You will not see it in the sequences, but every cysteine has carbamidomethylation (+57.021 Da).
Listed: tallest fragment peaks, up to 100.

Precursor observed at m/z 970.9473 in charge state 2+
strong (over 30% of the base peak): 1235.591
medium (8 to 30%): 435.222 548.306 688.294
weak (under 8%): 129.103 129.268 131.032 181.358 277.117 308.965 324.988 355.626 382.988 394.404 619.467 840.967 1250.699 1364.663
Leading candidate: GVGSEFEPDFDNVLSNSK
Chance of being right: 0.60
Also possible: something unlisted 0.40
Observed mass: 1939.880 Da
Labelled peaks: y4 435.222; y5 548.306; y11 1235.591; b7-H2O 688.294; a2 129.103; internal-EF 277.117

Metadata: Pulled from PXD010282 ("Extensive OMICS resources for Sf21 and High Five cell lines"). The study's record names Spodoptera frugiperda and Trichoplusia ni. Experimental condition: strain: High Five; material: cells; extract: tryptic peptides, high pH reversed-phase prefractionated; method: MaxQuant Andromeda peak list, HCD FTMS. Peptides were produced with trypsin as the protease. These are deconvoluted peaks, so an ion of higher charge, the precursor included, can appear at its 1+ m/z.